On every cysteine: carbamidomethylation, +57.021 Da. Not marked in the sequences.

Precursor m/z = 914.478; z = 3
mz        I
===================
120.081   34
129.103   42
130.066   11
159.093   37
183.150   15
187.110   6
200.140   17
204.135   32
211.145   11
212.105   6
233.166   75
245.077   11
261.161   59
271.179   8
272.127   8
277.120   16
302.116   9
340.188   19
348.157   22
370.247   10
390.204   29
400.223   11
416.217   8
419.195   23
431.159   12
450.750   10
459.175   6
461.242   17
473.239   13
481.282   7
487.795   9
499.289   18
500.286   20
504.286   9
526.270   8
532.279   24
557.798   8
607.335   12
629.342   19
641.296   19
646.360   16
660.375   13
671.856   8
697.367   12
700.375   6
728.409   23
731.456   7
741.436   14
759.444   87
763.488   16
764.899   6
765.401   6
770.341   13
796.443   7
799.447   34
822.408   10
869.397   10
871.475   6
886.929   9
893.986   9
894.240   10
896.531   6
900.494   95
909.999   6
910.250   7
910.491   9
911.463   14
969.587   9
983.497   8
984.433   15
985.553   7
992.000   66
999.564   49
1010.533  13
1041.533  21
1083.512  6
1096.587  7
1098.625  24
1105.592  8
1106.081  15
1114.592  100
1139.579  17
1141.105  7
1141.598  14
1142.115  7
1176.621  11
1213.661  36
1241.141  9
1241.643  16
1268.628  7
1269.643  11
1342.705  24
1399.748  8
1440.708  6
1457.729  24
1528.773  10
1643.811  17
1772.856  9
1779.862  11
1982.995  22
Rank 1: IFEAAKVPIEWDEVDVTAVRGPDGK [0.99]
Mods: none
Molecular formula: C124H193N31O39
Matched intensity: 83%
Bond coverage: 20 of 24
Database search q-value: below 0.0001
Source protein: Isocitrate dehydrogenase [NAD] subunit, mitochondrial (LOC113493780, A0A7E5VHB9)
Peak identities: y2 +GK (204.14), y4 +PD (416.22), y5 +G (473.24), y6 +R (629.34), y7 +V (728.41), y8 +A (799.45), y8 2+ (400.22), y9 +T (900.49), y9 2+ (450.75), y10 +V (999.56), y10 2+ (500.29), y11 +D (1114.59), y11 2+ (557.80), y12 +V (1213.66), y12 2+ (607.34), y13 +E (1342.71), y13 2+ (671.86), y14 +D (1457.73), y15 +W (1643.81), y15 2+ (822.41), y16 +E (1772.86), y16 2+ (886.93), y18 +PI (1983.00), y18 2+ (992.00), y19 2+ +V (1041.53), y20 2+ +K (1105.59), y21 2+ +A (1141.11), y22 2+ +A (1176.62), y23 2+ +E (1241.14), b2 +IF (261.16), b3 +E (390.20), b4 +A (461.24), b5 +A (532.28), b6 +K (660.38), b7 +V (759.44), b9 +PI (969.59), b10 +E (1098.63), b12 2+ +WD (700.38), b13 +E (1528.77), b13 2+ (764.90), b23 2+ (1269.64), y1-H2O (129.10), y2-NH3 (187.11), y11-H2O (1096.59), y14-NH3 (1440.71), b7-H2O (741.44), a2 (233.17), a5 (504.29), internal PI-CO (183.15), internal AK (200.14), internal PI (211.15), internal DE (245.08), internal AAK (271.18), internal EAA (272.13), internal FE (277.12), internal WD (302.12), internal PIE (340.19), internal FEA (348.16), internal AAKV (370.25), internal FEAA (419.20), internal EWD (431.16), internal DEVD (459.18), internal PIEW (526.27), internal PIEWD (641.30), internal PIEWDE (770.34), F immonium (120.08), W immonium (159.09), b13 2+ iso1 (765.40), y21 2+ iso1 (1141.60), y23 2+ iso1 (1241.64)

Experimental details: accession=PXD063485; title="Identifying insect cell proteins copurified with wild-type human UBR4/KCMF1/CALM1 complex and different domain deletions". The biological source of the sample is Trichoplusia ni. Human UBR4/KCMF1/CALM1 E4 ubiquitin ligase complexes (wild type and deletions of the KCMF1 ZZ-DZB domain, the UBR4 BS2 domain or the UBR4 UBL domain) were purified from insect cells. LC-MS identified insect proteins that copurify with the complexes, looking for proteins lost on domain deletion. Digests with three proteases were used to map the native N-termini of the copurified proteins. Each run is a combined search result covering several complex variants. Sample details: strain: High Five cells; material: purified recombinant human UBR4/KCMF1/CALM1 complex with copurified insect proteins; extract: HisTrap affinity and size-exclusion purification. Cleaved with trypsin. Spectra from Orbitrap Exploris 480, fragmentation method HCD.